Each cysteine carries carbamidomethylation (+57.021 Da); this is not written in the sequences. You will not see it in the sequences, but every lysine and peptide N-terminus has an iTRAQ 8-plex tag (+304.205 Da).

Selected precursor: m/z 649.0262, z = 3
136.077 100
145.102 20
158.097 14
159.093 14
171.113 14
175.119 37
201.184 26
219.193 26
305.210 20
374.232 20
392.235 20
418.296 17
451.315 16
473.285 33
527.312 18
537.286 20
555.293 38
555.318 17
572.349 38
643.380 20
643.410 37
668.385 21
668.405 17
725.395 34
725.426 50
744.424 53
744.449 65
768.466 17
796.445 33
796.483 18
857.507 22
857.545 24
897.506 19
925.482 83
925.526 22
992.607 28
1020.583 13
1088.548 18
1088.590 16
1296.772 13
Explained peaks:
- y1 +R, 175.119
- y4 +ANL, 473.285
- y5 +V, 572.349
- y6 +A, 643.380
- y7 +T, 744.424
- y8 +I, 857.507
- y9 +Y, 1020.583
- b1 +S, 392.235
- b2 +Y, 555.318
- b3 +L, 668.385
- b4 +G, 725.426
- b5 +A, 796.445
- b6 +E, 925.482
- b7 +Y, 1088.548
- b2-H2O, 537.286
- a2, 527.312
- int. LG, 171.113
- imm(Y), 136.077
- intact tag, 305.210
Putative IDs:
- SYLGAEYITAVANLR	0.99
Modified residues: only the fixed ones; Error: -2.9 ppm; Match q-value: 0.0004; Protein: Serotransferrin (TF, A0ABI7XZV6); Residues: 678-692; Protein's organism: Felis catus; Precursor neutral mass: 1944.057 Da; Stretches of unproven order: A12-L14

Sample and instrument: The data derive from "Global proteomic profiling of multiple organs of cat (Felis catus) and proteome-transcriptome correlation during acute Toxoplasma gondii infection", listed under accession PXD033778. This sample is of Felis catus origin. Conditions of this sample: time: 7 days post-infection. The digestion used trypsin. The measurements were made on TripleTOF 5600.